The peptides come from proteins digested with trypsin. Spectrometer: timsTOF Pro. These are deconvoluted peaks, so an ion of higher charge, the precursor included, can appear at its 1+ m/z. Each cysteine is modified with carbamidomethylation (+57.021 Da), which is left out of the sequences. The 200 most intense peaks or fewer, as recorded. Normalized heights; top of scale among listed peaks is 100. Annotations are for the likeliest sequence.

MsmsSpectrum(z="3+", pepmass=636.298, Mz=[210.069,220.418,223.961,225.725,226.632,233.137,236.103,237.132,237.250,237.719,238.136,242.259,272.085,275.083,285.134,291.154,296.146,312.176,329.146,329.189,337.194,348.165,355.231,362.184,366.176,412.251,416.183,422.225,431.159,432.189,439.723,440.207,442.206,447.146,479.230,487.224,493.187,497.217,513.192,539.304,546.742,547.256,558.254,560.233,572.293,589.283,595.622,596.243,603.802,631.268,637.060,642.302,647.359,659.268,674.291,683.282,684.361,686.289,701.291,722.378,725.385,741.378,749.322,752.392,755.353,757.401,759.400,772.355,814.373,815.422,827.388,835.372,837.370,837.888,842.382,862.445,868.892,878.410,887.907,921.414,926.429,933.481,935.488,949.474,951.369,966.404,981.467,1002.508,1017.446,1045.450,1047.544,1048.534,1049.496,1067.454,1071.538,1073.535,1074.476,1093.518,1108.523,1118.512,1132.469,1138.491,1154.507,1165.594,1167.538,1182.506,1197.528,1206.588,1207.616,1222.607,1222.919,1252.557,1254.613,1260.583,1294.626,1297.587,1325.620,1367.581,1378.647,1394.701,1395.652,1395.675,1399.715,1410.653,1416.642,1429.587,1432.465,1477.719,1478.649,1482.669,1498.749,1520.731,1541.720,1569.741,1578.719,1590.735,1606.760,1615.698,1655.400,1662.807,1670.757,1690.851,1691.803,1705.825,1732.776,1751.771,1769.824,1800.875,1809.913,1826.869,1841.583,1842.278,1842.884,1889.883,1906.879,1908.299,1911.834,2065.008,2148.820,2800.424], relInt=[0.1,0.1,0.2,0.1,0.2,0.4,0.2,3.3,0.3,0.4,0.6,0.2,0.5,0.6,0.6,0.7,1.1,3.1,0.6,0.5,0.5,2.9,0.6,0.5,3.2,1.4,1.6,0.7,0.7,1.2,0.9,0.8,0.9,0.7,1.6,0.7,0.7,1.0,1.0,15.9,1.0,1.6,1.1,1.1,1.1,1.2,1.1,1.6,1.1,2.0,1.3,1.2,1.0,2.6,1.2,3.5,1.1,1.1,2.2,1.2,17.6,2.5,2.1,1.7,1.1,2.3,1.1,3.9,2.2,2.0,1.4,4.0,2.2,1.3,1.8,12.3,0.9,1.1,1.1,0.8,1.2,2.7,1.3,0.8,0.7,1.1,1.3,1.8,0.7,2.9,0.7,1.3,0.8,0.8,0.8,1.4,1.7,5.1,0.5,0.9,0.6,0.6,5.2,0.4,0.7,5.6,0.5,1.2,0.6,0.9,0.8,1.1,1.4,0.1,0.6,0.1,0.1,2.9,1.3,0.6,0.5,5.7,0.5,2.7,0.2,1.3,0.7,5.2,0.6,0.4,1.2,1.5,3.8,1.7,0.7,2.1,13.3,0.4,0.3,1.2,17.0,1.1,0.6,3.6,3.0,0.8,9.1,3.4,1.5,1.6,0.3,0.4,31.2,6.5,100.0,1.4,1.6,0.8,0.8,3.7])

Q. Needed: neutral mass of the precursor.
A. 1905.872 Da, i.e. (m/z − 1.00728) × 3.

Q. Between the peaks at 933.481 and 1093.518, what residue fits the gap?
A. Difference 160.037, in line with cysteine (C) with carbamidomethylation (residue mass 160.031).

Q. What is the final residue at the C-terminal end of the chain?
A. Arginine, R.

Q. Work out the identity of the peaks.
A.
b2 237.132
b2 isotope 238.136
y2 312.176
b3-H2O 348.165
b3 366.176
internal-SLCA 432.189
y4 539.304
y8++ 547.256
b5-H2O 596.243
y9++ 603.802
b6-H2O 683.282
b6 701.291
y5 725.385
b7 814.373
y6 862.445
y7 933.481
a9 1017.446
b9 1045.450
y8 1093.518
b10-CH4SO 1118.512
a10 1154.507
b10 1182.506
y9 1206.588
y11 1394.701
y12-CH4SO 1477.719
b12-H2O 1478.649
y12 1541.720
y13-CH4SO 1606.760
y13 1670.757
y14-CH4SO 1705.825
b14 1732.776
y14 1769.824
p 1906.879

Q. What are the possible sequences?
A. HVEM[Oxidation]TSLCAHWQVHR
Match probability: 0.99
Alternative assignments: none in contention

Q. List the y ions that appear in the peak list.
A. y2, y4, y5, y6, y7, y8, y9, y11, y12, y13 and y14.